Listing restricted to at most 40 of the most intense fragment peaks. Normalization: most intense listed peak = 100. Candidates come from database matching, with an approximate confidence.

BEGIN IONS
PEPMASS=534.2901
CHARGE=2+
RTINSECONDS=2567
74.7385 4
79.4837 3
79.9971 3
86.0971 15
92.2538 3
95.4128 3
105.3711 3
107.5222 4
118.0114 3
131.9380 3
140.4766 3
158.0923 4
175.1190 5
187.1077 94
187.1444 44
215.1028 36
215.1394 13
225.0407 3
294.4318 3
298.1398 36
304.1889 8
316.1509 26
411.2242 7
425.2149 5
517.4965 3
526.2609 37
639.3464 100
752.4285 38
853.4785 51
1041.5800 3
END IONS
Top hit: DVTILTYSR (99%)
PTMs: none | Calculated monoisotopic mass: 1066.5659 Da | Mass error: -0.2 ppm | Taxon: Synechocystis sp. | Observed mass: 1066.566 Da
Peaks accounted for: 175.12: y1, 425.21: y3, 526.26: y4, 639.35: y5, 752.43: y6, 853.48: y7, 215.10: b2, 316.15: b3, 158.09: y1-NH3, 298.14: b3-H2O, 411.22: b4-H2O, 187.11: a2, 187.14: internal TI-CO, 215.14: internal TI, 86.10: imm. L/I

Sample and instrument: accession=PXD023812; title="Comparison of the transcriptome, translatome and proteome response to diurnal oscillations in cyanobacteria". Sample organism: Synechocystis sp. PCC 6803 substr. GT-I. Experimental condition: strain: PCC 6803 substrain GT-I; material: cells; medium: BG-11; setting: turbidostat photobioreactor, artificial day-night light regime, 7% CO2. The proteins had been digested by trypsin. The spectra come from Q Exactive HF, and fragmentation was by HCD.